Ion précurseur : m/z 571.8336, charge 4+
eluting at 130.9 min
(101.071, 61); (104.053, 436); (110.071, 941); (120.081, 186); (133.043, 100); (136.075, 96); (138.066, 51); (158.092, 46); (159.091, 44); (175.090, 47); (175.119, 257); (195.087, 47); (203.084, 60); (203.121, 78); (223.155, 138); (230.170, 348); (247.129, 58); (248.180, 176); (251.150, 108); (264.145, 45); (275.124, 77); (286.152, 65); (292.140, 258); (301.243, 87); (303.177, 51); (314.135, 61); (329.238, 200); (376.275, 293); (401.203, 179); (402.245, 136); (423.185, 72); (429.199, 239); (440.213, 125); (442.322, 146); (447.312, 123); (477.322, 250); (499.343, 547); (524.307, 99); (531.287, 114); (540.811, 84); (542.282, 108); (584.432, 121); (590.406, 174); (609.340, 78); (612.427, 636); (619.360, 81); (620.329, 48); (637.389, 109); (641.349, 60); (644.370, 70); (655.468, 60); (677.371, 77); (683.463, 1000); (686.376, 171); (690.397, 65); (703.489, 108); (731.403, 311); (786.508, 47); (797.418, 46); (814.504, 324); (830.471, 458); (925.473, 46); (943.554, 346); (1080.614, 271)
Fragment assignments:
175.119 y1 +R
303.177 y2 +Q
402.245 y3 +V
531.287 y4 +E
644.370 y5 +I
731.403 y6 +S
830.471 y7 +V
943.554 y8 +I
1080.614 y9 +H
540.811 y9^2+
609.340 y10^2+ +H
686.376 y12^2+ +PG
329.238 b1 +[TMT6plex]-V
442.322 b2 +L
499.343 b3 +G
612.427 b4 +L
683.463 b5 +A
814.504 b6 +M
158.092 y1-NH3
286.152 y2-NH3
677.371 y12-H2O^2+
301.243 a1
584.432 a4
655.468 a5
786.508 a6
175.090 int. AM-CO
195.087 int. GH
203.084 int. AM
223.155 int. HI-CO
247.129 int. HH-CO
251.150 int. HI
275.124 int. HH
292.140 int. PGH
429.199 int. PGHH
542.282 int. PGHHI
641.349 int. PGHHIV
101.071 imm. Q
104.053 imm. M
110.071 imm. H
230.170 cleaved tag
Peptide matches:
1. [TMT6plex]-VLGLAMVPGHHIVSIEVQR (0.99)
Modifications: a TMT 6/10/11-plex tag on the N-terminus
Calculated monoisotopic mass: 2283.3088 Da
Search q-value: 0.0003
Source protein: N-alpha-acetyltransferase 38, NatC auxiliary subunit (Naa38, Q9D2U5)
Location: 98-116
Species: Mus musculus
Precursor neutral mass: 2283.305 Da

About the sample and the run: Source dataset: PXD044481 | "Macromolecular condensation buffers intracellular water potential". The origin of the sample is Mus musculus. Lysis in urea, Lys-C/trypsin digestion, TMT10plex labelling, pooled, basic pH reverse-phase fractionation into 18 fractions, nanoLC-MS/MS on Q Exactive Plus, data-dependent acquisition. Experimental condition: material: primary lung fibroblasts; tmt channels: control, hypoosmotic, hyperosmotic, low temperature, high temperature (duplicates) mixed in one run. Proteins were cut into peptides with trypsin. Fragmentation method: HCD.